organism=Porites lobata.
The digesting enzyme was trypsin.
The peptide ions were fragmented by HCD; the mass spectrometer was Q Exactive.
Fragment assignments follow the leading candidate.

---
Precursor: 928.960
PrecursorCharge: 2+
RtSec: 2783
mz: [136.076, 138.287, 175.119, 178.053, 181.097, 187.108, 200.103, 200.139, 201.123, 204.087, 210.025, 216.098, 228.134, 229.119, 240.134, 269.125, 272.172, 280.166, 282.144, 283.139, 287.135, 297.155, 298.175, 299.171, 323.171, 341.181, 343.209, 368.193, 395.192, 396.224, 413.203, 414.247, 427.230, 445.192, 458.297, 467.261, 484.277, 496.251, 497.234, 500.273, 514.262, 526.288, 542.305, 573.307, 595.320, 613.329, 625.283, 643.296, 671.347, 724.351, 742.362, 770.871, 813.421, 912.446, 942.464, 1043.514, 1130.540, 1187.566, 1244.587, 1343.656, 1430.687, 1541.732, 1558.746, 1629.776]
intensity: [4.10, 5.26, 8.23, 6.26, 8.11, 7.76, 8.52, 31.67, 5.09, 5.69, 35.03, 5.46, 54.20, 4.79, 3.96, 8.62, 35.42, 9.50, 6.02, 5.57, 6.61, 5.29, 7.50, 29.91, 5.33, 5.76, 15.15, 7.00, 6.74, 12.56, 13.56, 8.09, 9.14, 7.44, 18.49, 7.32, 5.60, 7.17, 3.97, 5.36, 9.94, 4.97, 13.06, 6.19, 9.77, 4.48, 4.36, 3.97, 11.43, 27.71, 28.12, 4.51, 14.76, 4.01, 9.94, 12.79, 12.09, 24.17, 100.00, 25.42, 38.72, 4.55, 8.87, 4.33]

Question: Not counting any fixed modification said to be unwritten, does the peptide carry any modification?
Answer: No reportable modification.

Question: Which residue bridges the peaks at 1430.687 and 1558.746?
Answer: It works out to 128.059, which fits glutamine (Q) (residue mass 128.059).

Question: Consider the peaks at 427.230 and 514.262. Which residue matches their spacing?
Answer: The spacing of 87.032 matches serine (S), whose residue mass is 87.032.

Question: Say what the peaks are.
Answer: y13 = 1244.59, b2 = 228.13, y15 = 1430.69, y2 = 272.17, a2 = 200.14, b3 = 299.17, y14 = 1343.66, y12 = 1187.57, y3 = 343.21, y8 = 813.42, y5 = 542.31, y10 = 1043.51, y11 = 1130.54, y6 = 671.35, b5 = 514.26, y9 = 942.46, b6-H2O = 595.32, b4 = 427.23, y16 = 1558.75, int(AQS-H2O) = 269.13, int(AQ) = 200.10, y1 = 175.12, y4 = 414.25, int(SV) = 187.11, b5-H2O = 496.25, int(QAAP) = 368.19, int(AQS) = 287.14, b3-NH3 = 282.14, int(QS) = 216.10, y16-NH3 = 1541.73, y16-H2O²⁺ = 770.87, b6 = 613.33, y17 = 1629.78, b5-NH3 = 497.23, int(AAP) = 240.13

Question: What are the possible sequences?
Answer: NLAQSVGGSTEAAEQAAPR [secure]

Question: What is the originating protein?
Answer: peptidyl-tRNA hydrolase (PLOB_00020279, A0ABN8RHJ5), residues 7 to 25.

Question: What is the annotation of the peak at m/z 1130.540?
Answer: m/z 1130.540, ion y11, the last 11 residues (STEAAEQAAPR), charge 1+.

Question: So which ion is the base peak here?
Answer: The annotation at m/z 1244.587 is y13, which stands for the last 13 residues (GGSTEAAEQAAPR), charge 1+.

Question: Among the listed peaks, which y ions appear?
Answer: y1, y2, y3, y4, y5, y6, y8, y9, y10, y11, y12, y13, y14, y15, y16 and y17.